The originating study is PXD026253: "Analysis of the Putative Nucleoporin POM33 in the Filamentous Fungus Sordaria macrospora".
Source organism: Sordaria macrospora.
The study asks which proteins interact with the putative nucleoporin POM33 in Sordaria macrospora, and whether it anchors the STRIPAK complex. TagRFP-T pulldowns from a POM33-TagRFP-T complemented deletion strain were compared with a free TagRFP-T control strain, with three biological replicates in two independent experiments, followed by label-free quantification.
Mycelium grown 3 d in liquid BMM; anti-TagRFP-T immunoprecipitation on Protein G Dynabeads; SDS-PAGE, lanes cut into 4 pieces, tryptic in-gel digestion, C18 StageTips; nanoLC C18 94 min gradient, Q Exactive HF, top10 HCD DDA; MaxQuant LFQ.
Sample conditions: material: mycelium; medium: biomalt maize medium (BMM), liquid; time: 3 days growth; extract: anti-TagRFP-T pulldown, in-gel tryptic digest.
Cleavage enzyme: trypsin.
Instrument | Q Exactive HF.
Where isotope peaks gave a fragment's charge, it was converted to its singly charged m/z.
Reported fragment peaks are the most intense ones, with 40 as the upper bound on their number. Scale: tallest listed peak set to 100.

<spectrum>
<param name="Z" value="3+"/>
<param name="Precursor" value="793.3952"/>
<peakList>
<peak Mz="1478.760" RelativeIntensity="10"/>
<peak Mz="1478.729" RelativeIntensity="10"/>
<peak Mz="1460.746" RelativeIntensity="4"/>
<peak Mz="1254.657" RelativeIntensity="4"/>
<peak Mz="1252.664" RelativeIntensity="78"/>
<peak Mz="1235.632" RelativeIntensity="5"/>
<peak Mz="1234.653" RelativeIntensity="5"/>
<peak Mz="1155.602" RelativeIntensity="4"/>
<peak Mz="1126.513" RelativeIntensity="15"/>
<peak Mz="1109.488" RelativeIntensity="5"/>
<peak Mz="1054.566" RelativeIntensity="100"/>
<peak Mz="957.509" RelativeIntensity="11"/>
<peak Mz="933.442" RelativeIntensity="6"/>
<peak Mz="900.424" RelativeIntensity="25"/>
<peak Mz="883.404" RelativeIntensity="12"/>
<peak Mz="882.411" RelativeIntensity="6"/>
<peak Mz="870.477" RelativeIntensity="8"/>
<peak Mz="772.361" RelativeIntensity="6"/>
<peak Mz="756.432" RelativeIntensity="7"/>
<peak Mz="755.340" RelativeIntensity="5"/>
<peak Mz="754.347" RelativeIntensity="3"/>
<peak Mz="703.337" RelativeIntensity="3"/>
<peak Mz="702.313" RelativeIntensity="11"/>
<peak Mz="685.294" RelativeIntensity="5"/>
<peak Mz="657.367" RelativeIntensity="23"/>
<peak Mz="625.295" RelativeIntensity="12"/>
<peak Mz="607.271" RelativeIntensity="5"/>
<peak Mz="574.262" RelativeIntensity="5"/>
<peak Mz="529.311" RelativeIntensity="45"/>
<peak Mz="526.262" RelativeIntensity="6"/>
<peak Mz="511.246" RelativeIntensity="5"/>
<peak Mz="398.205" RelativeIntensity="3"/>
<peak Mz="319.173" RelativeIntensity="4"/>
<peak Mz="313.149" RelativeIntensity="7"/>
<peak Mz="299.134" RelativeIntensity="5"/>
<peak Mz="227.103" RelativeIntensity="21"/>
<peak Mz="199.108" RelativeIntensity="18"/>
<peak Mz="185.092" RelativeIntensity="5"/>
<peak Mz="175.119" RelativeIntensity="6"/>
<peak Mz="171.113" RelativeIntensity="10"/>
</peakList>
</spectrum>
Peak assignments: 171.113 is a2, 175.119 is y1, 185.092 is PS internal, 199.108 is b2, 227.103 is PE internal, 299.134 is PSN internal, 313.149 is PSQ internal, 319.173 is y3, 398.205 is PSNV internal, 511.246 is b5, 526.262 is PSNVQ internal, 529.311 is y5, 574.262 is PSQNF internal, 625.295 is b6, 657.367 is y6, 754.347 is b7-H2O, 755.340 is b7-NH3, 756.432 is y7, 772.361 is b7, 870.477 is y8, 882.411 is b8-H2O, 883.404 is b8-NH3, 900.424 is b8, 957.509 is y9, 1054.566 is y10, 1109.488 is b10-NH3, 1126.513 is b10, 1155.602 is y11, 1234.653 is y12-H2O, 1235.632 is y12-NH3, 1252.664 is y12, 1460.746 is y14-H2O, 1478.760 is y14
Top hit: PTPSQNFQPEPTPSNVQPLSGR
Posterior probability: 0.99
Modified residues: none
Molecular formula: C103H160N30O35
Theoretical neutral mass: 2377.1662 Da
Precursor error: -1.0 ppm
Share of listed intensity explained: 92%
Bonds covered: 15 of 21
Source protein: Acetolactate synthase (SMACR_01814, A0A8S9A3I5)
Location: 56-77